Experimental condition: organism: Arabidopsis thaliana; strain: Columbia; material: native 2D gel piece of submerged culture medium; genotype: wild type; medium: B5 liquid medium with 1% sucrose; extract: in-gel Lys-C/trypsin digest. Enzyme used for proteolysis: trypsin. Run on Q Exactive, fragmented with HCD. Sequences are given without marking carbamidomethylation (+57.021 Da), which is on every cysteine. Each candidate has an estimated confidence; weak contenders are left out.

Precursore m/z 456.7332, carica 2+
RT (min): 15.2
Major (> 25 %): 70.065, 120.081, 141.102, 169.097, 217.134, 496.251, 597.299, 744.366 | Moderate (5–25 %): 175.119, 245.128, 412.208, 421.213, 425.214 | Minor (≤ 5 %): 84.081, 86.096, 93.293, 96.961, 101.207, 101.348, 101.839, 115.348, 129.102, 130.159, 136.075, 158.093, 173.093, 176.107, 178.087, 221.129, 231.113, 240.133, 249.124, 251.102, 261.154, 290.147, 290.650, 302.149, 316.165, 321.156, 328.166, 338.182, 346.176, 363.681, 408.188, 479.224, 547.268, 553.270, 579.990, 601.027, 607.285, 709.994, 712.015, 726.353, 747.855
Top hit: APFTASYR (prob. 0.99)
Modifications: none; Molecular formula: C42H61N11O12; Matched intensity: 92%; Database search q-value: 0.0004; Observed mass: 911.452 Da; Stretches of unproven order: none
Assignments: imm. P 70.07; imm. F 120.08; imm. Y 136.08; a2 141.10; y1-NH3 158.09; b2 169.10; internal-TA 173.09; y1 175.12; internal-PF-CO 217.13; internal-FT-CO 221.13; internal-FT-H2O 231.11; internal-PF 245.13; internal-FT 249.12; internal-SY 251.10; y5-H2O^2 290.15; b3 316.17; y2-NH3 321.16; internal-PFT-H2O 328.17; y2 338.18; internal-PFT 346.18; y6-H2O^2 363.68; y3-NH3 408.19; y7-H2O^2 412.21; y7^2 421.21; y3 425.21; y4-NH3 479.22; y4 496.25; y5 597.30; y6-H2O 726.35; y6 744.37